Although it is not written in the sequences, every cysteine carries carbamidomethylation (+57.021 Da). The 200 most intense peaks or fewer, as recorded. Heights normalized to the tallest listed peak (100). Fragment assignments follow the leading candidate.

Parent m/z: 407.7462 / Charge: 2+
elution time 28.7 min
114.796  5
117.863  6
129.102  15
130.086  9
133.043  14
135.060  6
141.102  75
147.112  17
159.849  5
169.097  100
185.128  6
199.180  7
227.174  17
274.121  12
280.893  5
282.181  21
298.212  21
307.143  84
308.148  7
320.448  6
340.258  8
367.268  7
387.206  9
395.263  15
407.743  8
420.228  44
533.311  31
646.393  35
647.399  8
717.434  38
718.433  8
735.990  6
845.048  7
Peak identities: y1 +K (147.11), y2 +C (307.14), y3 +L (420.23), y4 +L (533.31), y5 +I (646.39), y6 +A (717.43), b2 +PA (169.10), b3 +I (282.18), b4 +L (395.26), y1-H2O (129.10), y1-NH3 (130.09), a2 (141.10), a4 (367.27), p^2 (407.74), internal-AI (185.13), internal-IL-CO (199.18), internal-IL (227.17), internal-LC (274.12), internal-AIL (298.21), internal-ILL (340.26), internal-LLC (387.21), imm C(cam) (133.04), y2 M+1 (308.15), y5 M+1 (647.40), y6 M+1 (718.43)
Possible sequences:
1. PAILLCK: near certain, 99%
Modified residues: only the fixed ones; Precursor mass error: -0.5 ppm; Bonds covered: 6 of 6; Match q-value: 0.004; Protein's organism: Anncaliia algerae

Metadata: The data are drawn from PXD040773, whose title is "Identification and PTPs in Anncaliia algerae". Organism: Anncaliia algerae. The peptides come from proteins digested with trypsin. Recorded with HCD fragmentation (instrument: Q Exactive HF).